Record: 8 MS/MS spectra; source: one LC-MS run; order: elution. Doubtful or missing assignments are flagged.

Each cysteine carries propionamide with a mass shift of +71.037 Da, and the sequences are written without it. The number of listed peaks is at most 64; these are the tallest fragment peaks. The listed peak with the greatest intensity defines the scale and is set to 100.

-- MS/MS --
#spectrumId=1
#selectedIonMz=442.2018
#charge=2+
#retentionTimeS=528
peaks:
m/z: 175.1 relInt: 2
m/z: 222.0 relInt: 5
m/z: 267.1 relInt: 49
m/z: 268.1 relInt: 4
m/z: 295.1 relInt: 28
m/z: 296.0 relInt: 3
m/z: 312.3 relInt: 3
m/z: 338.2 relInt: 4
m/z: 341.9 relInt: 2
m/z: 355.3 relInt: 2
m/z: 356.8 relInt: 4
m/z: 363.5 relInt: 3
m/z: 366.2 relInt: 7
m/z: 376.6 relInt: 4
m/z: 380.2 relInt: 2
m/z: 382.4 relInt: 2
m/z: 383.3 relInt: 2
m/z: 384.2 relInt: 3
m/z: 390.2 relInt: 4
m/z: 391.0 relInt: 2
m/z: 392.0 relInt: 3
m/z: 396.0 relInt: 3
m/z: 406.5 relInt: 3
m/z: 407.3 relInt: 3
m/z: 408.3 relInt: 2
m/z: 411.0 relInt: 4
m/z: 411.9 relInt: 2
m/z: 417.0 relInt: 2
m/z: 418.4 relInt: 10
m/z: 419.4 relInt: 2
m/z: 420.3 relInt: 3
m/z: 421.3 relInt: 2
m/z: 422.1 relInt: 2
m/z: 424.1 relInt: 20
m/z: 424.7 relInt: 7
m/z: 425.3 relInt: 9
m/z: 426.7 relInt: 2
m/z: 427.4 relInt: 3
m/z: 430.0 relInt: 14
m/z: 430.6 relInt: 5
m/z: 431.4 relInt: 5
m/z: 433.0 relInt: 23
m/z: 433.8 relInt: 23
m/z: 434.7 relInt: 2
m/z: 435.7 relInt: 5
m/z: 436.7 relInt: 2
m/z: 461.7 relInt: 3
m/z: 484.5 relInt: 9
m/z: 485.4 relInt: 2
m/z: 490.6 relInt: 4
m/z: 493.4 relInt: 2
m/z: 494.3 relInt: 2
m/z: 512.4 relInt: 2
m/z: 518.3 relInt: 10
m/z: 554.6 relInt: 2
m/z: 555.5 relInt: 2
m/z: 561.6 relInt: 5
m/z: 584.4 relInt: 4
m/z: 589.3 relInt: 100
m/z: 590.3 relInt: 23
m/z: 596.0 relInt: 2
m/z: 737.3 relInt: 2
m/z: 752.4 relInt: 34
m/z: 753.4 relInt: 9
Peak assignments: 390.2 -> y3; 518.3 -> y4; 589.3 -> y5; 752.4 -> y6; 295.1 -> b2; 366.2 -> b3; 494.3 -> b4; 737.3 -> b6; 267.1 -> a2; 338.2 -> a3; 753.4 -> y6 13C
Putative peptide: MYAQNEK
ID confidence: moderate, 75%

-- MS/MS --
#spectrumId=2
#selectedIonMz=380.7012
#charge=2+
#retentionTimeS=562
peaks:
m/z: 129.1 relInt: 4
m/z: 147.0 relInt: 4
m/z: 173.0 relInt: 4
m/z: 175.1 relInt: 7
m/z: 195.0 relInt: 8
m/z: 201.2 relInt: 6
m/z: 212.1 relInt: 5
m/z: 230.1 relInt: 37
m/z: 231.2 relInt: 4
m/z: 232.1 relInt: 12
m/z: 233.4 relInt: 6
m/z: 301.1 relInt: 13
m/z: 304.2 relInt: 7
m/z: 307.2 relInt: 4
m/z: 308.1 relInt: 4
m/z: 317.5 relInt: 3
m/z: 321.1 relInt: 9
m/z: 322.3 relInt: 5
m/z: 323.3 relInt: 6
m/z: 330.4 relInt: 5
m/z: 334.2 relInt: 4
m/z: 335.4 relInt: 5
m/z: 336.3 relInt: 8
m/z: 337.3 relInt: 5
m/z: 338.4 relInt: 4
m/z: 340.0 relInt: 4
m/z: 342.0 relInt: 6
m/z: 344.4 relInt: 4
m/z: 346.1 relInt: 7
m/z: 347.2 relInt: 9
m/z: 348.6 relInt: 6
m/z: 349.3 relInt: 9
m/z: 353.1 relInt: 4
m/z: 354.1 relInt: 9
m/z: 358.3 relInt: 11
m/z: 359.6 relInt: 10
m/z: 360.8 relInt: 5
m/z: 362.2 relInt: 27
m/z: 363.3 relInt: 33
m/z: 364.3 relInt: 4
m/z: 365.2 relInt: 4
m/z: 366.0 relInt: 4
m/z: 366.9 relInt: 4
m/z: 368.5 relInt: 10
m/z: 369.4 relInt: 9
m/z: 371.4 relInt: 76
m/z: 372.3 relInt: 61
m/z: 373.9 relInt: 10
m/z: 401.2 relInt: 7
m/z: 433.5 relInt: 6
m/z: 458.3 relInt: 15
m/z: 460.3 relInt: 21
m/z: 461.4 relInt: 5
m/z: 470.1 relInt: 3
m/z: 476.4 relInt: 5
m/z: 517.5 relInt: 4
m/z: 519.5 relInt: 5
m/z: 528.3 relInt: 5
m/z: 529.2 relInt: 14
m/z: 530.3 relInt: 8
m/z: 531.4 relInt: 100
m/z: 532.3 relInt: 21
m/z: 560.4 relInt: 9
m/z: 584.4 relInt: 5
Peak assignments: none
Putative peptide: unidentified

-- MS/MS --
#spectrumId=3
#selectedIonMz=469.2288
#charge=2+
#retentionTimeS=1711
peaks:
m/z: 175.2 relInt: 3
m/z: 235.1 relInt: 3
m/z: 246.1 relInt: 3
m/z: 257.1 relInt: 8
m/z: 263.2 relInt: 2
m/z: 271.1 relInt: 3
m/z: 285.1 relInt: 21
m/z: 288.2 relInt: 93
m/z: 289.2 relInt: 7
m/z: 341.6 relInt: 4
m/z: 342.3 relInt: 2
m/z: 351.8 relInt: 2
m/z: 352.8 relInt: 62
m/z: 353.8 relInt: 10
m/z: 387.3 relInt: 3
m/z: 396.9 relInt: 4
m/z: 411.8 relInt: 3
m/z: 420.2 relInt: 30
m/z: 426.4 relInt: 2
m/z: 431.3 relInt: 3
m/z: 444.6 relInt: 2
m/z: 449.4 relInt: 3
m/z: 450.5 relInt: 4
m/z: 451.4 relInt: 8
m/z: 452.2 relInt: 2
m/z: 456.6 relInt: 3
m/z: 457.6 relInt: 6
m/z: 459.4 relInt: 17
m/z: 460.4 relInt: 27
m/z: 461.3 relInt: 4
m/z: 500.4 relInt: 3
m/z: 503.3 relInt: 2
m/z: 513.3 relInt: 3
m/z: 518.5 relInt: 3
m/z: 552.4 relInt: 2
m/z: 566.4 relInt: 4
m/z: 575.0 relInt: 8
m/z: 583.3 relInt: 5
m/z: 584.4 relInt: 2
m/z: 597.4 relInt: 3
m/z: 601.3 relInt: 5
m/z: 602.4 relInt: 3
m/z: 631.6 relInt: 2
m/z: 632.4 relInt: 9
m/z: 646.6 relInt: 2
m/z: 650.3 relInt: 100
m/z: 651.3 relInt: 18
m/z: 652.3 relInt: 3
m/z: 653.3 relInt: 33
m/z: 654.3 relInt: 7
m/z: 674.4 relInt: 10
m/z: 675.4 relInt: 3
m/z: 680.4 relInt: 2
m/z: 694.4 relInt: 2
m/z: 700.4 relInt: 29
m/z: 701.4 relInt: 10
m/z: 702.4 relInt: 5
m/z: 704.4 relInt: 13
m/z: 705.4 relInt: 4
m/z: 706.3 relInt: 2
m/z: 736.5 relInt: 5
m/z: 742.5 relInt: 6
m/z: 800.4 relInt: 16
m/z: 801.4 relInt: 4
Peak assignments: 175.2 -> y1; 288.2 -> y2; 566.4 -> y4; 653.3 -> y5; 800.4 -> y6; 285.1 -> b2; 650.3 -> b5; 271.1 -> y2-NH3; 632.4 -> b5-H2O; 257.1 -> a2; 460.4 -> precursor-H2O++; 651.3 -> b5 13C; 654.3 -> y5 13C; 801.4 -> y6 13C
Putative peptide: HFSYDLR
ID confidence: moderate, 80%

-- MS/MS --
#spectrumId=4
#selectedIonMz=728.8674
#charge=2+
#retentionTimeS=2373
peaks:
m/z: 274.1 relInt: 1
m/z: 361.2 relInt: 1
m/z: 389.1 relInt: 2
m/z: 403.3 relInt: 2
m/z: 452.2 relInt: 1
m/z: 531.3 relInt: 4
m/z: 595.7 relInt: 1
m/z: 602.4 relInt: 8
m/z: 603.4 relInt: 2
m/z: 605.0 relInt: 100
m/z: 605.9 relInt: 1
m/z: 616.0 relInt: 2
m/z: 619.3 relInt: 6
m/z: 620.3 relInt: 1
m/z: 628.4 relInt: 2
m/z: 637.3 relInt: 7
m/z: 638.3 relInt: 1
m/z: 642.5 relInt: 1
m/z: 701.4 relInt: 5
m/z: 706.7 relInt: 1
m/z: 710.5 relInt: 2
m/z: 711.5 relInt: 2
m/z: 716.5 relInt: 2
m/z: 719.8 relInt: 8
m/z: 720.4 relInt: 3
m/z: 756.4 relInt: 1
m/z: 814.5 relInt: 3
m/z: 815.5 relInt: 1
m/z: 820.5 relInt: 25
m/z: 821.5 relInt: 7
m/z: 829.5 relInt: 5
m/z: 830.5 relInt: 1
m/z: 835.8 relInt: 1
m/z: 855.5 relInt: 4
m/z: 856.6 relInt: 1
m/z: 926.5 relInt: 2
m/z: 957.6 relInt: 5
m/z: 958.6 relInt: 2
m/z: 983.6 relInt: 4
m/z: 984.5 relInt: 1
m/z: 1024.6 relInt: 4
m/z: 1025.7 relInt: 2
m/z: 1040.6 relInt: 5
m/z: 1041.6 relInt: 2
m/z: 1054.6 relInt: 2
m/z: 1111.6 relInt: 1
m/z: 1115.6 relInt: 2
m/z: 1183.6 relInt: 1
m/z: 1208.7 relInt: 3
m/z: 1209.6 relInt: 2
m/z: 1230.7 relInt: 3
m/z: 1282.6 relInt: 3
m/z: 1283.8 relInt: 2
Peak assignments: 531.3 -> y5; 602.4 -> y6; 855.5 -> b7; 926.5 -> b8; 1183.6 -> b11; 1282.6 -> b12; 1024.6 -> b9-NH3; 603.4 -> y6 13C; 856.6 -> b7 13C; 1025.7 -> b9-NH3 13C; 1283.8 -> b12 13C
Putative peptide: DAFDRHLADAAVR
ID confidence: weak, 60%

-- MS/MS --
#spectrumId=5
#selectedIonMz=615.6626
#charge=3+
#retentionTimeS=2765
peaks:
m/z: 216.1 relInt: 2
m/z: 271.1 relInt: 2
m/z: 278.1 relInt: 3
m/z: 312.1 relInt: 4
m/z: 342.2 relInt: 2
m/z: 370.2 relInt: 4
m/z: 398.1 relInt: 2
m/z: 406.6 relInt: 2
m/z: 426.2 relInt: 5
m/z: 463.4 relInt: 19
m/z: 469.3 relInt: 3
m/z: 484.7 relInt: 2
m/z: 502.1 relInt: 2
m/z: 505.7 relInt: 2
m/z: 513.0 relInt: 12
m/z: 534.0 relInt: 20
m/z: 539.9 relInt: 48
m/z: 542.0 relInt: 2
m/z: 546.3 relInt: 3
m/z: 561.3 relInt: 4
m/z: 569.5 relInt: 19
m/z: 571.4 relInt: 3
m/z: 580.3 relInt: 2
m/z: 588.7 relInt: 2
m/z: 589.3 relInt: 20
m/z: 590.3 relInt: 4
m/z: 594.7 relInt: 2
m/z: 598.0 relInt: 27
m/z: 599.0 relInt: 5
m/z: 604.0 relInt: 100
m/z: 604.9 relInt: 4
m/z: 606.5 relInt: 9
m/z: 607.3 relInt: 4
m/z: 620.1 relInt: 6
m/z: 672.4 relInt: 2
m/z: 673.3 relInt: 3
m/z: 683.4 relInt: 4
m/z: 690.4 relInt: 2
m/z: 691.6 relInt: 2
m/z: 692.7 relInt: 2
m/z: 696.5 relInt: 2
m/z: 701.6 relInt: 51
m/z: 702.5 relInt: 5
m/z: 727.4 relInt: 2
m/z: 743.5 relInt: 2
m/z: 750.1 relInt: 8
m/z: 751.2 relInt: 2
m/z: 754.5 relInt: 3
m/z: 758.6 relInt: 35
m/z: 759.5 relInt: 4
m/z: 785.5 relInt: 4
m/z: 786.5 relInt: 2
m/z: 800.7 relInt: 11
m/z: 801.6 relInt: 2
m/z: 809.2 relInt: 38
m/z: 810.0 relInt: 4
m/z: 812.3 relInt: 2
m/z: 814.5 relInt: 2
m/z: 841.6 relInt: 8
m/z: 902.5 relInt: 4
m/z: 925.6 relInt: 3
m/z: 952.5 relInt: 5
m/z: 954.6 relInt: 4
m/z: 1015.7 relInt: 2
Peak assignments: 546.3 -> y5; 683.4 -> y6; 812.3 -> y7; 925.6 -> y8; 463.4 -> y8++; 513.0 -> y9++; 569.5 -> y10++; 620.1 -> y11++; 701.6 -> y12++; 758.6 -> y13++; 809.2 -> y14++; 539.9 -> y14+++; 312.1 -> b3-H2O; 426.2 -> b4-H2O; 589.3 -> b5-H2O; 902.5 -> b8-H2O; 534.0 -> y14-H2O+++ or y14-NH3+++
Putative peptide: EVTNYTLVLEHGQITK
ID confidence: very strong, 99%
Matched intensity: 51%
Residues the ladder does not order: E1-V2, G12-K16

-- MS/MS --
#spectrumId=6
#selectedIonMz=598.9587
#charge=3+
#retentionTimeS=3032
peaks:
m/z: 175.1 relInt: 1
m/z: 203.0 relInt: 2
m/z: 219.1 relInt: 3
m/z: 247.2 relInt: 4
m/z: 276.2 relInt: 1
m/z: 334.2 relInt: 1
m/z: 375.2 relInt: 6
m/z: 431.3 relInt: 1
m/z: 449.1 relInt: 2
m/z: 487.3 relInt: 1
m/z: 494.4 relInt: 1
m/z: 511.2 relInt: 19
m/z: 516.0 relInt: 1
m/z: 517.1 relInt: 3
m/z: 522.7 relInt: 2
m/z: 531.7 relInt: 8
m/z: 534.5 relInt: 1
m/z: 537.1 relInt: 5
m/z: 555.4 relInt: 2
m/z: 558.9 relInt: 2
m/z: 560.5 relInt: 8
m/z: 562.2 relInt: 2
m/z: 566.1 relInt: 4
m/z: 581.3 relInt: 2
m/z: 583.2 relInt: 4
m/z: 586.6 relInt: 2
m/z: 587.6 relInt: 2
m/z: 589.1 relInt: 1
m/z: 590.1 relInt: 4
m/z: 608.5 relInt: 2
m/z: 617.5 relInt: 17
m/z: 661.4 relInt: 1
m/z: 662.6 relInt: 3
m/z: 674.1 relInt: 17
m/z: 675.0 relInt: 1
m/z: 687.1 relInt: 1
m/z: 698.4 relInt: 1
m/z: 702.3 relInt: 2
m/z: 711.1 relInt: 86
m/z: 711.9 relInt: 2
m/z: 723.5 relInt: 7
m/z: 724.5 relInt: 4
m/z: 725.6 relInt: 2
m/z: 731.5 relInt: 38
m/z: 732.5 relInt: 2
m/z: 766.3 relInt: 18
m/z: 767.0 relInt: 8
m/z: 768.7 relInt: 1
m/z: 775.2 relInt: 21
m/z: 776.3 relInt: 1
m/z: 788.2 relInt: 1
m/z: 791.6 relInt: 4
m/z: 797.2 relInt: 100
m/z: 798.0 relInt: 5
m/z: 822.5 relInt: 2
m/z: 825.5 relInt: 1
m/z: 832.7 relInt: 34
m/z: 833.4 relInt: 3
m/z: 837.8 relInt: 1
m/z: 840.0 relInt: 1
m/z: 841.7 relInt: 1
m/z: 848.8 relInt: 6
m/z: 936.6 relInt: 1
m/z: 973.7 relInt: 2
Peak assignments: none
Putative peptide: unidentified

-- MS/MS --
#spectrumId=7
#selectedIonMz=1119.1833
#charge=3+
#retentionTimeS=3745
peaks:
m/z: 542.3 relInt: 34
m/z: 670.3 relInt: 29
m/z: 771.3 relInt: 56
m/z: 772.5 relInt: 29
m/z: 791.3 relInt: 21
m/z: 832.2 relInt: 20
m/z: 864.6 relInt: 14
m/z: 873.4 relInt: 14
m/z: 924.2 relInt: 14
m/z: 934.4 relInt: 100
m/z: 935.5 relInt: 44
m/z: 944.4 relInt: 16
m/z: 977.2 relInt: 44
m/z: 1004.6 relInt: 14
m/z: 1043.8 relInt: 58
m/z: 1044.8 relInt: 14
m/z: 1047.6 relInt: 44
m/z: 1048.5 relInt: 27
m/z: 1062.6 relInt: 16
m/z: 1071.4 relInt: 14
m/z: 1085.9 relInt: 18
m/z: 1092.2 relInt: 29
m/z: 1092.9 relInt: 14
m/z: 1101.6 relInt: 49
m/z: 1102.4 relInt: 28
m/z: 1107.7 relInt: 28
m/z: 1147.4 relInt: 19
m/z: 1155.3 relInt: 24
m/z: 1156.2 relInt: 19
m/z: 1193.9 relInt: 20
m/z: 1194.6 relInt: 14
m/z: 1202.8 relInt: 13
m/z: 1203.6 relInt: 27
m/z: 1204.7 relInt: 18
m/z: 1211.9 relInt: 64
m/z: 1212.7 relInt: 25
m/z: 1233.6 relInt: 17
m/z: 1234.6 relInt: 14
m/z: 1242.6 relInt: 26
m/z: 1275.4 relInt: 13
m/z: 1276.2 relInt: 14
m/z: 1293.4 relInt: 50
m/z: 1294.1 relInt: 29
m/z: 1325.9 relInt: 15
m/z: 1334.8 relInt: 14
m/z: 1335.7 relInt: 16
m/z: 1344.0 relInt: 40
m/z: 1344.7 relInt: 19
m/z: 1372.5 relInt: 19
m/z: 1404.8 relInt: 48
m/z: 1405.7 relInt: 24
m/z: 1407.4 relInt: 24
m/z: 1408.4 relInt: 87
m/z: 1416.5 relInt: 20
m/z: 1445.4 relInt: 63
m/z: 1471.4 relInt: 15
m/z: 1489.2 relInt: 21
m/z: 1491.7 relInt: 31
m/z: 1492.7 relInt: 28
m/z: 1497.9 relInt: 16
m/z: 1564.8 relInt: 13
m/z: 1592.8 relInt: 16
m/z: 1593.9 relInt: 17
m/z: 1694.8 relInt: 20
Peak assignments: none
Putative peptide: unknown

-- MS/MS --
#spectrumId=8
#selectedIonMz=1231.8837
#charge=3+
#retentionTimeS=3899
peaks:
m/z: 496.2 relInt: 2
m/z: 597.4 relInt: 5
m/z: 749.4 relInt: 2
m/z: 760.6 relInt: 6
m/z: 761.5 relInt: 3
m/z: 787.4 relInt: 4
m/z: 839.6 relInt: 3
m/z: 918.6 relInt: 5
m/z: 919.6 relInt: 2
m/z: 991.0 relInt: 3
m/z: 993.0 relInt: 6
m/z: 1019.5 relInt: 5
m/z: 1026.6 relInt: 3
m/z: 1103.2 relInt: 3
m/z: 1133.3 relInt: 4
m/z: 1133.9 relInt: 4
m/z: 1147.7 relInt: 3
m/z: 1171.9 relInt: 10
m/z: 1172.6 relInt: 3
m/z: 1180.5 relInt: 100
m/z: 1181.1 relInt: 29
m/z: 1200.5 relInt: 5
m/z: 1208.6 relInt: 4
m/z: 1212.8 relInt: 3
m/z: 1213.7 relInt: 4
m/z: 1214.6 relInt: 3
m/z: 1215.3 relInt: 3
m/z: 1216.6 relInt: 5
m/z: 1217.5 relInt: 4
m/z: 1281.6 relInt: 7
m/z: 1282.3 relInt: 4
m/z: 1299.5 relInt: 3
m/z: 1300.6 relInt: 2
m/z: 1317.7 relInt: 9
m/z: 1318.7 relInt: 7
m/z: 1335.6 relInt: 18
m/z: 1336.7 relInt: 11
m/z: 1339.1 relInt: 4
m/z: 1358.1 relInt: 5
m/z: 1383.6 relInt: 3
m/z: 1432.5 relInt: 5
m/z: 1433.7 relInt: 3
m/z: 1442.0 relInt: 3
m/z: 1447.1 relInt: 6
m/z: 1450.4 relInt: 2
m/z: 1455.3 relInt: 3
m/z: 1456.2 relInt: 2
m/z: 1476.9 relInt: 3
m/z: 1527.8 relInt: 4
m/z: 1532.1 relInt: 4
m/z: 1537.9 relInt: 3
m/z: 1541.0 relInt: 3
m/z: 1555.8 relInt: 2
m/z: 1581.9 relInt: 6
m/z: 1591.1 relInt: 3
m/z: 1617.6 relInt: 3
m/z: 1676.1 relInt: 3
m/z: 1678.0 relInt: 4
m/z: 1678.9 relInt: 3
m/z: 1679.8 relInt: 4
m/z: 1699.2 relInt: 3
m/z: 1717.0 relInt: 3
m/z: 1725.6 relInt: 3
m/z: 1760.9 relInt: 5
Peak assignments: none
Putative peptide: not identified

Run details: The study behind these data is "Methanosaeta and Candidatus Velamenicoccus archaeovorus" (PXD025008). The sample: run type: fraction series; organism: Methanosaeta and Candidatus Velamenicoccus archaeovorus (enrichment culture); material: cells; medium: methanogenic medium with limonene as carbon source; extract: 10 000 S pellet (10kS cells); fraction: gel slice 04. Protease: trypsin. These are CID spectra acquired on LTQ Orbitrap Velos. Expect fragment mass errors of up to 0.5 m/z.